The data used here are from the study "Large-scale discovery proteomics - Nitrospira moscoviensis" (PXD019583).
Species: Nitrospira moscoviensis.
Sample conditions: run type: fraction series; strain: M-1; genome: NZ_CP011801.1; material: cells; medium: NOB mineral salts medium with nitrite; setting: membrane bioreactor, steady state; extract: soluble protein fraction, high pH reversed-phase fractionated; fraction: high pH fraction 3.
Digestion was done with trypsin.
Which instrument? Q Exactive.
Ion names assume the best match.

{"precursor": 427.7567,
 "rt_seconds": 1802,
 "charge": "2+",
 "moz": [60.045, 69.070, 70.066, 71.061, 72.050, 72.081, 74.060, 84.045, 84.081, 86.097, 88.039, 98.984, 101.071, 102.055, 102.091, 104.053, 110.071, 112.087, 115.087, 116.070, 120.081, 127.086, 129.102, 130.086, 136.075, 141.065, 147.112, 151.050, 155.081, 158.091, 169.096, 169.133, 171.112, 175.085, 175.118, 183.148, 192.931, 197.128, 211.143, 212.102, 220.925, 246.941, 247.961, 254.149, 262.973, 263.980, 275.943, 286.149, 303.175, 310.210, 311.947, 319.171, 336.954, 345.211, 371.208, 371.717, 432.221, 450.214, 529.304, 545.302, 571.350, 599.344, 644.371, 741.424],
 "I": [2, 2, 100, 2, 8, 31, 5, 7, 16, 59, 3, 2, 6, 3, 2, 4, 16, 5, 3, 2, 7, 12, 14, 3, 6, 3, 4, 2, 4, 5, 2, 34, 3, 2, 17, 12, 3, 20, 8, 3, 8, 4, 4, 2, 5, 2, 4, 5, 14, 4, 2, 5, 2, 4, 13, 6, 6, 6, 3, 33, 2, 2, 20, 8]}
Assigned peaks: y1 +R = 175.118, y2 +Q = 303.175, y3 +E = 432.221, y4 +L = 545.302, y5 +V = 644.371, y6 +P = 741.424, b2 +LP = 211.143, b3 +V = 310.210, y1-NH3 = 158.091, y2-NH3 = 286.149, a2 = 183.148, int. PV-CO = 169.133, int. PV = 197.128, imm. P = 70.066, imm. V = 72.081, imm. E-H2O = 84.045, imm. L/I = 86.097, imm. Q = 101.071, imm. E = 102.055, imm. R-NH3 = 112.087
Hits:
1. LPVLEQR 99%
Intensity explained: 65% | Bond coverage: 6 of 6 | Species: Nitrospira moscoviensis | Order not fixed by the main ion series: none